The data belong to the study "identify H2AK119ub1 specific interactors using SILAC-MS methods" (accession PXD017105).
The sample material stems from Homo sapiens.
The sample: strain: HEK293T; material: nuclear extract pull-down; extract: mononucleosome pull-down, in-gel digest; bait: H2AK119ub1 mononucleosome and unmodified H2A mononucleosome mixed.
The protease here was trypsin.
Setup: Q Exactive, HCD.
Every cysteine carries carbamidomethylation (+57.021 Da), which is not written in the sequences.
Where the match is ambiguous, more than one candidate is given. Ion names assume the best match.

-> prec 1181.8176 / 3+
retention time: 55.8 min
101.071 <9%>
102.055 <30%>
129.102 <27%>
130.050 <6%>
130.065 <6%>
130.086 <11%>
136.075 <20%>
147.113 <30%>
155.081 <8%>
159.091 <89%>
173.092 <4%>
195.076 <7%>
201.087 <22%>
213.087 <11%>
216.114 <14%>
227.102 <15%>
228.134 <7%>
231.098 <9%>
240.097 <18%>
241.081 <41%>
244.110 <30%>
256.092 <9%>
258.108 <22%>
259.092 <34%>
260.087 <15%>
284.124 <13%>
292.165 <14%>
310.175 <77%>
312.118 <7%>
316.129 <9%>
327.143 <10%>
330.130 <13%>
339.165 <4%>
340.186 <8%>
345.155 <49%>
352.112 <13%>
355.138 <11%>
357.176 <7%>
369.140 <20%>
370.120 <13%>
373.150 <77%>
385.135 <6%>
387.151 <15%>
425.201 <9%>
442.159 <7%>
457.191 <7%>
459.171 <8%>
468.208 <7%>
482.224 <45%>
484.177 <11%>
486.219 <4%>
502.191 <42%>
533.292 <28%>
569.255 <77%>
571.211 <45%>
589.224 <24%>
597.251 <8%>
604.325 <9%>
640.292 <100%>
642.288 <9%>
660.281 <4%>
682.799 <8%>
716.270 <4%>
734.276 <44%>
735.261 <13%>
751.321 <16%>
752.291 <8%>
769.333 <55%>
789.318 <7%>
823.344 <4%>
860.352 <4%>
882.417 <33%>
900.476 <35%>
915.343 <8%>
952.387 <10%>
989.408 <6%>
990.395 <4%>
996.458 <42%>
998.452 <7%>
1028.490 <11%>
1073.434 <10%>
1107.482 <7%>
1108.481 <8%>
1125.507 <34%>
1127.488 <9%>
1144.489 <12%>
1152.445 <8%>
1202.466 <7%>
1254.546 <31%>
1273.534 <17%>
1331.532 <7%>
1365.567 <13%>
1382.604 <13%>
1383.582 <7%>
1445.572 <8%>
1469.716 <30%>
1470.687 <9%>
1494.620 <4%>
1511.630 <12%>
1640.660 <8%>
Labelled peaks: 147.113 y1+, 310.175 y2+, 425.201 y3+, 482.224 y4+, 569.255 y5+, 640.292 y6+, 769.333 y7+, 882.417 y8+, 996.458 y9+, 1125.507 y10+, 1254.546 y11+, 1382.604 y12+, 130.050 b1+, 373.150 b3+, 502.191 b4+, 589.224 b5+, 752.291 b6+, 915.343 b7+, 1144.489 b9+, 1273.534 b10+, 1445.572 b12+, 129.102 y1-H2O+, 130.086 y1-NH3+, 292.165 y2-H2O+, 751.321 y7-H2O+, 1107.482 y10-H2O+, 1108.481 y10-NH3+, 1365.567 y12-NH3+, 682.799 y12-H2O++, 1494.620 y13-NH3+, 355.138 b3-H2O+, 484.177 b4-H2O+, 571.211 b5-H2O+, 734.276 b6-H2O+, 102.055 a1+, 345.155 a3+, 173.092 internal-EA-CO, 201.087 internal-EA, 213.087 internal-TE-H2O, 216.114 internal-GW-CO, 228.134 internal-NL, 231.098 internal-TE, 240.097 internal-EQ-H2O, 241.081 internal-EE-H2O, 244.110 internal-GW, 258.108 internal-EQ, 259.092 internal-EE, 260.087 internal-SGD, 312.118 internal-EEA-H2O, 316.129 internal-WE, 330.130 internal-EEA, 339.165 internal-ENL-H2O, 357.176 internal-ENL, 369.140 internal-EEQ-H2O, 387.151 internal-EEQ, 459.171 internal-EEAE, 486.219 internal-EENL, 101.071 Q immonium, 136.075 Y immonium, 159.091 W immonium
Putative peptide: (ac)-SGWESYYKTEGDEEAEEEQEENLEASGDYK
Posterior probability: 99%
Next best: none
Theoretical neutral mass: 3542.4281 Da; Cleavages seen: 21 of 29; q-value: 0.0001; Organism: Homo sapiens; Precursor neutral mass: 3542.431 Da; Residues the ladder does not order: G2-W3, K8-T9, G11-D12, E13-E18